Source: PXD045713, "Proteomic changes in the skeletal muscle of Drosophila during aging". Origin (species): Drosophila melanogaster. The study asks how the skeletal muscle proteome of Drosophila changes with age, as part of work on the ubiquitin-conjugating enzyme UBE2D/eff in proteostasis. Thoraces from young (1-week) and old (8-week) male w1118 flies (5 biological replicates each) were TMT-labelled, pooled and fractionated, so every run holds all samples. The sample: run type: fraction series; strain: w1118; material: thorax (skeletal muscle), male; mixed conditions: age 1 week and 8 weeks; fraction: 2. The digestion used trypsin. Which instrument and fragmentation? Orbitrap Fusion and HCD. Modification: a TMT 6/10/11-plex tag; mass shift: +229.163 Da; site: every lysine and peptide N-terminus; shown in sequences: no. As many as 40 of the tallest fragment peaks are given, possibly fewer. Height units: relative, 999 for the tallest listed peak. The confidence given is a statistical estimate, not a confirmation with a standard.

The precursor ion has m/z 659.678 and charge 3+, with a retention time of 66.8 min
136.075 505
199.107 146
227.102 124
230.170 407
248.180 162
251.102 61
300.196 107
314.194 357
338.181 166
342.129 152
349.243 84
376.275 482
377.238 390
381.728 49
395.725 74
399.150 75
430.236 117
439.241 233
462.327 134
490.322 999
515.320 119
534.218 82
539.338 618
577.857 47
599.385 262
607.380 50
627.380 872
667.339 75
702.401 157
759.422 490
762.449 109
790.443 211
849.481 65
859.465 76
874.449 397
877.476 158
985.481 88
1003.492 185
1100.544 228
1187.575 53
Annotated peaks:
376.275: y1+
539.338: y2+
702.401: y3+
759.422: y4+
874.449: y5+
1003.492: y6+
1100.544: y7+
1187.575: y8+
377.238: b1+
490.322: b2+
627.380: b3+
314.194: b3++
790.443: b4+
395.725: b4++
877.476: b5+
439.241: b5++
985.481: y6-H2O+
859.465: b5-H2O+
430.236: b5-H2O++
349.243: a1+
462.327: a2+
599.385: a3+
762.449: a4+
849.481: a5+
199.107: internal PE-CO
227.102: internal PE
251.102: internal YS
342.129: internal PED
399.150: internal PEDG
136.075: immonium Y
230.170: cleaved tag
Peptide call: FLHYSPEDGYYK [99%]
Mods: only the fixed ones
Monoisotopic mass: 1976.0086 Da
Share of listed intensity explained: 91%
Protein: Luciferin 4-monooxygenase (pdgy, Q9VXZ8)
Position in protein: 52-63
Organism: Drosophila melanogaster
Measured neutral mass: 1976.012 Da